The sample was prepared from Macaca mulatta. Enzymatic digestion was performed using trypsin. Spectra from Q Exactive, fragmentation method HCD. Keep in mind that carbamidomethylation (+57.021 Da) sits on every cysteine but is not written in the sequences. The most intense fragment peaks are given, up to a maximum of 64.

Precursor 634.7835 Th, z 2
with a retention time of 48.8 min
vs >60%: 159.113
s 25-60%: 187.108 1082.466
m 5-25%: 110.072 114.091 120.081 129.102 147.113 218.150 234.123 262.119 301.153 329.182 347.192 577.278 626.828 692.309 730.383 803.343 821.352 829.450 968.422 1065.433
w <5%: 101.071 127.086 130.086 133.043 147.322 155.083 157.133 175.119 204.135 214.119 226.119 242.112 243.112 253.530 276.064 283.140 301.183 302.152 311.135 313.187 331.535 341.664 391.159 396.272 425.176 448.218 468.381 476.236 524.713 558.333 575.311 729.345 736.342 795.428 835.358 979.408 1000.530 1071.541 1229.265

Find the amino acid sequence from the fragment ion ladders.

A precursor at m/z 634.7835 with charge 2+ means a neutral mass of 1267.552 Da.

The y-ion series, read from the C-terminus, with a start of 19.018 (water plus a proton):
y1 147.113: +128.095 = K
y2 218.150: +71.037 = A
y3 347.192: +129.042 = E
y4 476.236: +129.044 = E
y5 577.278: +101.042 = T
y6 692.309: +115.031 = D
y7 821.352: +129.043 = E
y8 968.422: +147.070 = F
y9 1082.466: +114.044 = N
The last y ion falls 186.09 short of MH+, which corresponds to possibly W, or S + V (order not shown)

b ladder, read from the N-terminal end, beginning with a proton (1.007):
b2 187.108: +186.101 = possibly S + V (order not shown)
b3 301.153: +114.045 = N
b4 448.218: +147.065 = F

Combined: (186.101 Da)NFEDTEEAK. These steps give only the mass of each gap.

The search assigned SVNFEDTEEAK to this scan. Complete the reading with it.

186.101 Da is SV, whose residues add up to 186.100.
Peptide mass: 1267.557 Da (calculated).

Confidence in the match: 0.99
What each peak is: 120.08 F immonium | 129.10 y1-H2O | 130.09 y1-NH3 | 147.11 y1 | 159.11 a2 | 187.11 b2 | 214.12 int(VN) | 218.15 y2 | 234.12 int(NF-CO) | 262.12 int(NF) | 283.14 b3-H2O | 301.15 b3 | 329.18 y3-H2O | 347.19 y3 | 391.16 int(NFE) | 448.22 b4 | 476.24 y4 | 577.28 y5 | 692.31 y6 | 803.34 y7-H2O | 821.35 y7 | 968.42 y8 | 1065.43 y9-NH3 | 1082.47 y9